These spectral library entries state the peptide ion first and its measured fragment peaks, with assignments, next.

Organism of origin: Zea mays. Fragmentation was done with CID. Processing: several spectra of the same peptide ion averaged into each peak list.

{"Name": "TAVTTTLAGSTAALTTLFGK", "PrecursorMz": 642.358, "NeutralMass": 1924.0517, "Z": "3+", "data": [[298.168, 9], [339.198, 8], [351.198, 21, "y3"], [380.207, 5], [399.221, 10], [438.228, 4], [456.233, 10], [464.280, 14, "y4"], [470.251, 5], [485.754, 5], [488.258, 10], [539.271, 21], [548.319, 4], [558.290, 12], [565.328, 35, "y5"], [571.299, 6], [571.333, 6], [584.295, 4], [622.341, 6], [648.364, 7, "y6-H2O"], [652.354, 15], [666.371, 100, "y6"], [670.369, 17, "b7-H2O"], [686.338, 5], [688.378, 18, "b7"], [741.401, 6, "b8-H2O"], [759.413, 8, "b8"], [779.457, 61, "y7"], [796.407, 12], [798.425, 17, "b9-H2O"], [818.435, 7, "y17-H2O(2+)"], [850.490, 81, "y8"], [852.507, 9], [867.435, 4], [885.450, 7, "b10-H2O"], [921.527, 49, "y9"], [1022.580, 19, "y10"], [1023.571, 15, "y10+i"], [1166.623, 12, "y12"], [1237.656, 13, "y13"]]}
Match probability: 99%

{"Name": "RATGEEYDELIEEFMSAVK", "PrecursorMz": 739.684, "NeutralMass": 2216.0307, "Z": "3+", "data": [[404.243, 16, "y4"], [461.690, 11, "b8(2+)"], [515.248, 11, "b5"], [517.207, 7, "b9-H2O(2+)"], [526.212, 30, "b9(2+)"], [527.259, 11, "y9(2+)"], [534.279, 17], [535.282, 20, "y5"], [568.755, 7], [582.752, 23, "b10(2+)"], [616.294, 5, "a6"], [639.294, 10, "b11(2+)"], [644.290, 40, "b6"], [677.248, 5], [682.348, 36, "y6"], [703.816, 8, "b12(2+)"], [768.335, 8, "b13(2+)"], [779.360, 4, "a7"], [790.338, 4], [793.380, 6, "y7-H2O"], [807.352, 25, "b7"], [811.389, 51, "y7"], [842.370, 5], [922.375, 37, "b8"], [940.432, 100, "y8"], [946.401, 15], [1023.427, 6, "a9"], [1035.497, 5, "y9-H2O"], [1051.418, 73, "b9"], [1053.514, 46, "y9"], [1164.502, 46, "b10"], [1166.595, 7, "y10"], [1277.584, 8, "b11"]]}
Match probability: 99%

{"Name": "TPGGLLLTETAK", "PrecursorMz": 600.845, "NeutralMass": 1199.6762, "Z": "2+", "data": [[297.186, 7], [313.145, 7, "b4"], [319.191, 7, "y3"], [325.181, 9, "int PGGL"], [398.233, 8, "a5"], [408.216, 7, "b5-H2O"], [410.271, 5], [426.227, 12, "b5"], [438.263, 9, "int PGGLL"], [448.232, 9, "y4"], [511.315, 5, "a6"], [521.299, 6, "b6-H2O"], [539.309, 9, "b6"], [541.306, 5, "y11-H2O(2+)"], [549.279, 28, "y5"], [550.313, 100, "y11(2+)"], [569.818, 5], [591.830, 15, "precursor-H2O(2+)"], [624.398, 3, "a7"], [634.381, 5, "b7-H2O"], [644.350, 3, "y6-H2O"], [652.391, 9, "b7"], [662.362, 46, "y6"], [757.433, 4, "y7-H2O"], [775.445, 53, "y7"], [864.469, 5, "b9-H2O"], [882.481, 6, "b9"], [888.526, 15, "y8"], [945.549, 23, "y9"], [984.554, 6, "y10-H2O"], [1002.568, 62, "y10"], [1099.622, 9, "y11"]]}
Match probability: 99%